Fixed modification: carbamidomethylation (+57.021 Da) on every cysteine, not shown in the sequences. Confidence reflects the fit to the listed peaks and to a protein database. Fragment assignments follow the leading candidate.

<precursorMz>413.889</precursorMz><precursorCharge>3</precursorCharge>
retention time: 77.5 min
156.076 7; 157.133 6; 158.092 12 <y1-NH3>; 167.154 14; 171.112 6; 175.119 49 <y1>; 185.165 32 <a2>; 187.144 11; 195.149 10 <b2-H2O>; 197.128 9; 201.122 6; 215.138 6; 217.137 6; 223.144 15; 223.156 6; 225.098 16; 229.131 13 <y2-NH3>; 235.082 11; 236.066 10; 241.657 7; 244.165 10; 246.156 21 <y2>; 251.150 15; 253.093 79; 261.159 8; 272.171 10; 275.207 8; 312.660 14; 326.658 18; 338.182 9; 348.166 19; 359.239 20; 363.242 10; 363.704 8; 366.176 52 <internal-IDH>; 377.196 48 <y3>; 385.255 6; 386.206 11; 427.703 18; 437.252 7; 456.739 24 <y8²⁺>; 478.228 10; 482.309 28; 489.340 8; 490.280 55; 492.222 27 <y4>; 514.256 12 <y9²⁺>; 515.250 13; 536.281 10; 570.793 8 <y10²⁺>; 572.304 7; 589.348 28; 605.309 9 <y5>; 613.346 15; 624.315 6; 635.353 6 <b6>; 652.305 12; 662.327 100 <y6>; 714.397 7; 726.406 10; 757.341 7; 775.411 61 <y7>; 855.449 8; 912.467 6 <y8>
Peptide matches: {"VIDHLGLDMAR": "very strong, 99%"}
Matched intensity: 44%
Cleavages seen: 10 of 10
Source protein: Phosphoglycolate phosphatase (gph-1, Q5LVB5)
Residues: 56-66
Organism: Ruegeria pomeroyi

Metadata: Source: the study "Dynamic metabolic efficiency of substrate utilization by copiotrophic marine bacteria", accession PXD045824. Species listed for the study: Alteromonas macleodii and Ruegeria pomeroyi DSS-3. Conditions of this sample: strain: DSS-3; material: cells; medium: acetate. Enzymatic digestion was performed using trypsin. The spectra were recorded on Orbitrap Fusion.